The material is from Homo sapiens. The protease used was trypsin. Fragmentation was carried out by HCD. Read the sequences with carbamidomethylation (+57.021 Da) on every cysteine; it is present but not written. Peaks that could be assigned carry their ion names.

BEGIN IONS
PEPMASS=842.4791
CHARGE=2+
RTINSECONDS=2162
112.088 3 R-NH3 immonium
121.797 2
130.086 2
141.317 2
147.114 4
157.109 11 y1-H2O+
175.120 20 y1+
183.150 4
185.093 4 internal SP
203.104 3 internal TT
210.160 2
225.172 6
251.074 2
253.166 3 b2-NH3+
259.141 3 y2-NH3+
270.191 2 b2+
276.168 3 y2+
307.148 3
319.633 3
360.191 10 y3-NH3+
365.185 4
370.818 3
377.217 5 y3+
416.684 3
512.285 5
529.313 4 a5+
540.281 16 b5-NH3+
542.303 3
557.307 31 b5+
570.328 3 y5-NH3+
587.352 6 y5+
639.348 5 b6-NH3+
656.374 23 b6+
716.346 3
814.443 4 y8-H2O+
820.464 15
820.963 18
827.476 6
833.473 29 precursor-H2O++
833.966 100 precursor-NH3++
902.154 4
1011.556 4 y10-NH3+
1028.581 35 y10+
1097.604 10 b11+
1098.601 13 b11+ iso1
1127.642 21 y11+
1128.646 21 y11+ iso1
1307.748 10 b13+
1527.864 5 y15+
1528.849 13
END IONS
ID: RLSAEVPVASSPITTR
Estimated probability: 0.99
Modifications: none
Formula: C72H126N22O24
Theoretical neutral mass: 1682.9315 Da
Mass error: +7.2 ppm
Bond coverage: 8 of 15
Protein match: Cell division cycle protein 20 homolog B (CDC20B, Q86Y33)
Position in protein: 61-76
Species: Homo sapiens
Order taken from the database: S3-E5, P7-S11, P12-I13